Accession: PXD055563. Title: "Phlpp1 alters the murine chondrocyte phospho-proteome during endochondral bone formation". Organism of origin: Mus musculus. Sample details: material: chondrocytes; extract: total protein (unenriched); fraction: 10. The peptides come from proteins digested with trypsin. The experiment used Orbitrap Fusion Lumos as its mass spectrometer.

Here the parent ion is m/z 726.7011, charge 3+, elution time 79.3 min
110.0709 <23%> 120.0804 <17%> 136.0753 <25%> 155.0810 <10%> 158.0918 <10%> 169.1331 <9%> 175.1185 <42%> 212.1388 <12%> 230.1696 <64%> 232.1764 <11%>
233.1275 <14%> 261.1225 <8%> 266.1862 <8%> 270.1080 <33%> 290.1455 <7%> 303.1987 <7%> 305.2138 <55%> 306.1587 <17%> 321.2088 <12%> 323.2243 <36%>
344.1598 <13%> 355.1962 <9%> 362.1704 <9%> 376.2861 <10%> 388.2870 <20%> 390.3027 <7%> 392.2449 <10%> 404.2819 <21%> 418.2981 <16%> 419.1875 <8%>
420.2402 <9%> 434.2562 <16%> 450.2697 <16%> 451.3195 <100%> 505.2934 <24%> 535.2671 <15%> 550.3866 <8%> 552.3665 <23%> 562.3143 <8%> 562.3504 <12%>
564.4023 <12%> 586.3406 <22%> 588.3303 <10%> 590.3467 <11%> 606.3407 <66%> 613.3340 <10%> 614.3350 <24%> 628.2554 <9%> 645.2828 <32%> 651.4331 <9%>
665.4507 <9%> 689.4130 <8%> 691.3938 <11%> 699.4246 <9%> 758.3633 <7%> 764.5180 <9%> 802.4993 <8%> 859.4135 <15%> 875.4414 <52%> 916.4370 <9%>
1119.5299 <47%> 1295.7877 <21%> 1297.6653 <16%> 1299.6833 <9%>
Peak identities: y1 +R (175.1185), y2 +D (290.1455), y3 +E (419.1875), y5 +PE (645.2828), y6 +I (758.3633), y7 +T (859.4135), y9 +PY (1119.5299), b1 +(tmtpro)-E (434.2562), b2 +A (505.2934), b3 +T (606.3407), b6 +PGD (875.4414), y1-NH3 (158.0918), y5-NH3 (628.2554), b3-H2O (588.3303), int. PGD (270.1080), int. PYT-H2O (344.1598), int. PYT (362.1704), Imm-Y (136.0753), whole tag (305.2138)
Assignment: (tmtpro)-EATPGDIAPYTIPEEDR
Chance of being right: 0.99
Formula: C89[13C]7H149N21[15N]2O34 | Mass error: +0.1 ppm | Intensity explained: 40% | Bonds covered: 11 of 16 | Taxon: Mus musculus | Neutral mass: 2177.081 Da